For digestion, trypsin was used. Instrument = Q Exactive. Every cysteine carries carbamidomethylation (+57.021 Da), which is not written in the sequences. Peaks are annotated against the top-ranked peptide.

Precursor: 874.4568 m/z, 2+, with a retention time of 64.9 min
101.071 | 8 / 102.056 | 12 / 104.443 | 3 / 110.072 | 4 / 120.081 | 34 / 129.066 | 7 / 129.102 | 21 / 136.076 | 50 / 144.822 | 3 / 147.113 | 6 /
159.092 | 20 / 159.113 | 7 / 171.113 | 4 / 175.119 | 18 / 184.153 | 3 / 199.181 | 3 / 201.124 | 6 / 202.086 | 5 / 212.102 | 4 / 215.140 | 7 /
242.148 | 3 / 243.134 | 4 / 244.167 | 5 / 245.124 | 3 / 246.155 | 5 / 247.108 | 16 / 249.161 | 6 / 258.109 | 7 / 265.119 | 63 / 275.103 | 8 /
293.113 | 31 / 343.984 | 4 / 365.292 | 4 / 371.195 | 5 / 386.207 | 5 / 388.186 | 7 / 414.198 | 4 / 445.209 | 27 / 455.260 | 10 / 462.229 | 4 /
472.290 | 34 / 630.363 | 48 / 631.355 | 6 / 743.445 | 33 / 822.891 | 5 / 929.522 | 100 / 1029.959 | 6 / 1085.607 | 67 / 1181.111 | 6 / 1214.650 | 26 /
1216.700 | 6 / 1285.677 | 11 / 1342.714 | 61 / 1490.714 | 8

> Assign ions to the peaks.
175.119,y1
472.290,y4
630.363,y6
743.445,y7
929.522,y8
1085.607,y10
1214.650,y11
1285.677,y12
1342.714,y13
293.113,b2
245.124,y2-NH3
455.260,y4-NH3
275.103,b2-H2O
388.186,b3-H2O
445.209,b4-H2O
102.056,a1
265.119,a2
101.071,internal-GA-CO
129.066,internal-GA
171.113,internal-LG
201.124,internal-LS
242.148,internal-LGA
258.109,internal-GAE
371.195,internal-LGAE
136.076,Imm-Y
159.092,Imm-W

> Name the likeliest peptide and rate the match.
1. EYLGAEGVWIGTPLSR: 99%

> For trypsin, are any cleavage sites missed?
Count: 0.

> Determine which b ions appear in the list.
b2.

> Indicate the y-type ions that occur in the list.
y1, y4, y6, y7, y8, y10, y11, y12 and y13.

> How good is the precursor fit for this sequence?
Calculation gives m/z 874.4543, hence an error of +2.8 ppm.